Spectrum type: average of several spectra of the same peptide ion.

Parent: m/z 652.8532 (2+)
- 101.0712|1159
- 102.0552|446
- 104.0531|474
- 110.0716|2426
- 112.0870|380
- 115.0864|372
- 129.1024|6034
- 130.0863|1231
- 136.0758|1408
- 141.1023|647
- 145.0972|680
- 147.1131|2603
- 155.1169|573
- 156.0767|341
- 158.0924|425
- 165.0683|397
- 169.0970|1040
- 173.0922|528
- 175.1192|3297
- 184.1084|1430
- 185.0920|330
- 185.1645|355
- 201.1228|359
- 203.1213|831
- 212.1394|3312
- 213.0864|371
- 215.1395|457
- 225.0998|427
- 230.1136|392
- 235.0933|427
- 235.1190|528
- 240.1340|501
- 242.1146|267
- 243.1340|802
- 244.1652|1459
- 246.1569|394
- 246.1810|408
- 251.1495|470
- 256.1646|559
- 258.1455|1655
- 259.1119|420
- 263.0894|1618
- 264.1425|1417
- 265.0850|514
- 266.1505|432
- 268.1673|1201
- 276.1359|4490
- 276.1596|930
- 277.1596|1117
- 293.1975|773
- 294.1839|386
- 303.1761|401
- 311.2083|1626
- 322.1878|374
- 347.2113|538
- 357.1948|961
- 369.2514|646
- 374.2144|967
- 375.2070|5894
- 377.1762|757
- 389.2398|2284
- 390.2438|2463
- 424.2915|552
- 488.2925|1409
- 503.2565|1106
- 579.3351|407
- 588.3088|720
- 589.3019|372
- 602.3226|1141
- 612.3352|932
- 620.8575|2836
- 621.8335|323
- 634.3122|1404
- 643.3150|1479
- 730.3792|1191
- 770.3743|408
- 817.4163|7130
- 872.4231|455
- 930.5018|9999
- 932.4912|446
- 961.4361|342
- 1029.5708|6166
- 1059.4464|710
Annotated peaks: immonium Q at 101.0712 | immonium E at 102.0552 | immonium M at 104.0531 | immonium R-NH3 at 112.0870 | y1-NH3 at 158.0924 | y1 at 175.1192 | internal IS at 201.1228 | b2-CH4SO at 212.1394 | b2-NH3 at 259.1119 | b2 at 276.1359 | y2 at 303.1761 | b3-CH4SO at 311.2083 | a3 at 347.2113 | b3-H2O at 357.1948 | y3 at 374.2144 | b3 at 375.2070 | b4-CH4SO at 424.2915 | b4 at 488.2925 | y4 at 503.2565 | y10²⁺ at 579.3351 | y5 at 602.3226 | p-CH4SO²⁺ at 620.8575 | y6 at 730.3792 | y7 at 817.4163 | y8 at 930.5018 | y9 at 1029.5708
Candidate: M[Oxidation]KVISQVEAQR
Reliability: high
PTMs: oxidation on M1; Molecular formula: C54H97N17O18S; Calculated mass: 1303.6918 Da; Cleavages seen: 10 of 10; Protein match: Metalloprotease PmbA (pmbA, P0AFK0); Protein positions: 5-15; Organism: Escherichia coli; Order not shown by the fragments: none

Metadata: The sample material stems from Escherichia coli. The method of fragmentation was HCD.